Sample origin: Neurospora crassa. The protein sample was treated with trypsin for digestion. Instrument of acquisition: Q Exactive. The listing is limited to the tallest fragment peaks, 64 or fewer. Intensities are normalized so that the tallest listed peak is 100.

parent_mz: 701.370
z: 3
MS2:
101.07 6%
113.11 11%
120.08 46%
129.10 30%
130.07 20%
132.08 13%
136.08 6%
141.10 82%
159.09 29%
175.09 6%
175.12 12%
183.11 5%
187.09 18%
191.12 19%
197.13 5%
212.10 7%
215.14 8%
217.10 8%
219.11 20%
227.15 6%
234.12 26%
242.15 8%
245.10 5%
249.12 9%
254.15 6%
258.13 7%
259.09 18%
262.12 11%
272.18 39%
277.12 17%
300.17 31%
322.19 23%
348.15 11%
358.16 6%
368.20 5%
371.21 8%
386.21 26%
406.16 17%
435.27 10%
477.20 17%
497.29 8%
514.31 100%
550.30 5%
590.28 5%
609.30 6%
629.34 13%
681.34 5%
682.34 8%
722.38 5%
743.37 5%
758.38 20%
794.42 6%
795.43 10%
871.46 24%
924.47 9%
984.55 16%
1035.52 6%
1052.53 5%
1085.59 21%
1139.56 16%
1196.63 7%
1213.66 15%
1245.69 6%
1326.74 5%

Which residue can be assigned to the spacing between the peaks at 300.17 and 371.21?
That is a gap of 71.04, so it matches alanine (A) (residue mass 71.04).

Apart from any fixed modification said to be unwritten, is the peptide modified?
No, there is none to report.

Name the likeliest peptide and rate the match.
1. IWAFEEIQTLIEDPNRK (prob. 99%)

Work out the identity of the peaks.
  514.31 y4
  629.34 y5
  758.38 y6
  871.46 y7
  984.55 y8
  1085.59 y9
  1213.66 y10
  1326.74 y11
  300.17 b2
  371.21 b3
  129.10 y1-H2O
  497.29 y4-NH3
  1196.63 y10-NH3
  272.18 a2
  348.15 AFE internal
  358.16 IED internal
  368.20 PNR internal
  406.16 FEE internal
  477.20 AFEE internal
  101.07 imm(Q)
  120.08 imm(F)
  159.09 imm(W)

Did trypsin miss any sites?
Yes, 1; the enzyme did not cut after R16.

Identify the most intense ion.
Assignment for m/z 514.31: y4, i.e. the last 4 residues (PNRK), charge 1+.

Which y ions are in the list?
y4, y5, y6, y7, y8, y9, y10 and y11.